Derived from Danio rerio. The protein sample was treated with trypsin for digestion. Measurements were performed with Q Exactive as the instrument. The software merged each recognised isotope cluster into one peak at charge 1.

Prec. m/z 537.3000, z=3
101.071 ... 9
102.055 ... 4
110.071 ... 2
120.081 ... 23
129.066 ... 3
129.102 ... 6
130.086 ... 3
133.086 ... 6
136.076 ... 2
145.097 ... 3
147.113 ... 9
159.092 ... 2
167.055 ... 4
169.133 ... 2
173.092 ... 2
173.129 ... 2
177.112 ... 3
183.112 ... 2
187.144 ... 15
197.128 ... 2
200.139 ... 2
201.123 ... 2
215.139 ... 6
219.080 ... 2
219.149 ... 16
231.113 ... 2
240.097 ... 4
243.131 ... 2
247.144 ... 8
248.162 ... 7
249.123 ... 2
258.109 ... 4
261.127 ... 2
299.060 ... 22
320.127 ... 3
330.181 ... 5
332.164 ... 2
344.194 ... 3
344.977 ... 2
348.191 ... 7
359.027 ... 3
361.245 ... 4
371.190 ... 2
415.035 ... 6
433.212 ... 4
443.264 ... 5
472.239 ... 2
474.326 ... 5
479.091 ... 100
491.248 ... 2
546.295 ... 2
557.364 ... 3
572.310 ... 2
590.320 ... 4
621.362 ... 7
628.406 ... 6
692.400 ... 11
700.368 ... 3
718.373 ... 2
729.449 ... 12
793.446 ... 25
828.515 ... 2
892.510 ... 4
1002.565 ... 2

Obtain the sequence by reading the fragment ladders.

The precursor is at m/z 537.3000, its charge is 3+, and its neutral mass is 1608.878 Da.

y ladder as read from the C-terminus, with water plus a proton (19.018) as the base:
y1 147.113: +128.095 = K
y2 248.162: +101.049 = T
y3 361.245: +113.083 = L/I
y4 474.326: +113.081 = L/I
y5 621.362: +147.036 = M(+15.99)
y6 692.400: +71.038 = A
y7 793.446: +101.046 = T
y8 892.510: +99.064 = V
Subtracting the last y ion from MH+: 717.38 = unidentified residues

b ions, from the N-terminus, starting at a proton (1.007):
b2 247.144: +246.137 = perhaps F + V (order unknown)
b3 348.191: +101.047 = T
b5 590.320: +242.129 = perhaps E + L/I, or K + N (order unknown)
b6 718.373: +128.053 = Q

From these steps alone: (246.137 Da)T(242.129 Da)QVTAM[+15.9949]LLTK. I and L are not distinguished.

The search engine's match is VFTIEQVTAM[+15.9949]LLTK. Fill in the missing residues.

- VF: calculated 246.137, observed 246.137
- IE: calculated 242.127, observed 242.129
Calculated mass 1608.880 Da; observed 1608.878 Da.

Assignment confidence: 0.99
Explained peaks:
m/z 101.071: imm Q
m/z 102.055: imm E
m/z 120.081: imm F
m/z 129.102: y_1-H2O
m/z 130.086: y_1-NH3
m/z 147.113: y_1
m/z 219.149: a_2
m/z 247.144: b_2
m/z 248.162: y_2
m/z 320.127: int(TAM[+15.9949])
m/z 330.181: b_3-H2O
m/z 332.164: int(AM[+15.9949]L)
m/z 348.191: b_3
m/z 361.245: y_3
m/z 371.190: int(IEQ)
m/z 433.212: int(TAM[+15.9949]L)
m/z 443.264: b_4-H2O
m/z 472.239: int(TIEQ)
m/z 474.326: y_4
m/z 491.248: int(FTIE)
m/z 557.364: y_5-CH4SO
m/z 572.310: b_5-H2O
m/z 590.320: b_5
m/z 621.362: y_5
m/z 628.406: y_6-CH4SO
m/z 692.400: y_6
m/z 700.368: b_6-H2O
m/z 718.373: b_6
m/z 729.449: y_7-CH4SO
m/z 793.446: y_7
m/z 828.515: y_8-CH4SO
m/z 892.510: y_8
m/z 1002.565: y_9-H2O